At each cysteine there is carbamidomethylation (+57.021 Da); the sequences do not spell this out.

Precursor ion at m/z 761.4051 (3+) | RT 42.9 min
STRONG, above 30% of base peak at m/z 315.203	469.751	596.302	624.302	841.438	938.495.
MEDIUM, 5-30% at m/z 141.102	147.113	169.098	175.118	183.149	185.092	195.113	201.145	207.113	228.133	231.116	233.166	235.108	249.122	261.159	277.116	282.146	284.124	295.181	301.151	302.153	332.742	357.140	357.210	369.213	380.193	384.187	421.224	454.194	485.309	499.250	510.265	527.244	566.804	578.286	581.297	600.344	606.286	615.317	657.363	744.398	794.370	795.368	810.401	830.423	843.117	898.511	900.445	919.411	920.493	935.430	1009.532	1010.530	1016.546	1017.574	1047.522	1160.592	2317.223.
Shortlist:
1) LKDKDGNEFLLAPPSGDGLPAK (99%)
Molecular formula: C102H164N26O33
Calculated monoisotopic mass: 2281.1954 Da
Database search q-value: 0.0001
Species: Madurella mycetomatis
Residues whose order the peaks leave open: L1-D3, N7-E8, S15-L19, P20-A21
Interpreted peaks: int. AP-CO 141.10; y1 147.11; int. AP 169.10; int. PS 185.09; int. PP 195.11; int. FL-CO 233.17; int. EF-CO 249.12; int. FL 261.16; int. EF 277.12; int. PPS 282.15; int. KDG 301.15; y3 315.20; int. PSGD 357.14; b3 357.21; y9++ 421.22; int. PPSGD 454.19; y10++ 469.75; b4 485.31; int. PSGDGL 527.24; b5 600.34; b6 657.36; y8 744.40; y9 841.44; b8 900.45; y10-H2O 920.49; y10 938.50; y11 1009.53; y11 M+1 1010.53; b9 1047.52; b10 1160.59

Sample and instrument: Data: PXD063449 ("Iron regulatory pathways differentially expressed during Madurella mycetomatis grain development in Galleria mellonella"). Taxon: Madurella mycetomatis. Recorded for this sample: strain: MM55; material: mycelia; treatment: iron limitation; time: 7 days; medium: iron-deplete yeast nitrogen base with glucose and glutamine, pH 6.5; extract: SDS lysate, FASP tryptic digest. Cleavage enzyme: trypsin. The mass spectrometer used was Q Exactive, with HCD as the fragmentation method.